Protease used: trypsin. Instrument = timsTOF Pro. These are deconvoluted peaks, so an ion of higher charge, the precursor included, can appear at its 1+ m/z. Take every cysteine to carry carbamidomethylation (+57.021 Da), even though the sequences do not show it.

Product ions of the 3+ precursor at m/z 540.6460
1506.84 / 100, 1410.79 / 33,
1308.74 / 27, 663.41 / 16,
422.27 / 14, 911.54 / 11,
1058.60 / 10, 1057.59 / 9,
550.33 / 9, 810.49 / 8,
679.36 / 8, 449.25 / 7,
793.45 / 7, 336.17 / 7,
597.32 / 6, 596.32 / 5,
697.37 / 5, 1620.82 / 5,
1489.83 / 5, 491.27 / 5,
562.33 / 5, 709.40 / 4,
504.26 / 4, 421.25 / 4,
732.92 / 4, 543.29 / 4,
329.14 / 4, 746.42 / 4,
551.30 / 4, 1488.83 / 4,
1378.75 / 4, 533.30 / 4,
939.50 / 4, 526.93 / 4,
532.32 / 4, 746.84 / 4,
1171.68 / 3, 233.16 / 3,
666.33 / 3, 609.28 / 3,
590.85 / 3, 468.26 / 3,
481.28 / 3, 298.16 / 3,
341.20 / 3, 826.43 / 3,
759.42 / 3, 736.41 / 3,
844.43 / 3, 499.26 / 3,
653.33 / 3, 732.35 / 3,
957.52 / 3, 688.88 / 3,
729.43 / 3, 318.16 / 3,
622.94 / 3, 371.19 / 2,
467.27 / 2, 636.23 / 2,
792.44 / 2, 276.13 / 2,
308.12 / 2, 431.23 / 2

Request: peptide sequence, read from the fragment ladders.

Neutral precursor mass: 1618.916 Da, from m/z 540.6460 at charge 3+.

For the y series, read from the C-terminus and start from water plus a proton (19.018):
y(n) 422.27: +403.25 = residues not identified by this step
y(n) 550.33: +128.06 = Q
y(n) 663.41: +113.08 = L/I
y(n) 810.49: +147.08 = F
y(n) 911.54: +101.05 = T
y(n) 1058.60: +147.06 = F
y(n) 1171.68: +113.08 = L/I
y(n) 1308.74: +137.06 = H
y(n) 1506.84: +198.10 = a gap, perhaps P + T
Step from the final y ion to the whole peptide (MH+): 113.08 = L/I

Take a proton (1.007) as the start and read the b series from the N-terminus:
b(n) 449.25: +448.24 = residues not identified by this step
b(n) 562.33: +113.08 = L/I
b(n) 709.40: +147.07 = F
b(n) 957.52: +248.12 = a gap, perhaps F + T

The steps fix L(198.10 Da)HLFTFLQ(403.25 Da), where a mass stands for residues that they leave open. Each L may be isoleucine.

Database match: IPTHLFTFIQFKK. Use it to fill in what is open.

198.10: PT, 198.100 by calculation
403.25: FKK, 403.258 by calculation
Its calculated mass is 1618.924 Da, and the precursor gives 1618.916.

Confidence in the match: almost certain, 99%
Fragment annotation: 276.13 int. QF | 421.25 a(4) | 422.27 y(3) | 431.23 b(4)-H2O | 449.25 b(4) | 532.32 y(4)-H2O | 533.30 y(4)-NH3 | 550.33 y(4) | 562.33 b(5) | 663.41 y(5) | 697.37 int. PTHLFT | 709.40 b(6) | 792.44 b(7)-H2O | 793.45 y(6)-NH3 | 810.49 y(6) | 911.54 y(7) | 939.50 b(8)-H2O | 957.52 b(8) | 1058.60 y(8) | 1171.68 y(9) | 1308.74 y(10) | 1488.83 y(12)-H2O | 1489.83 y(12)-NH3 | 1506.84 y(12)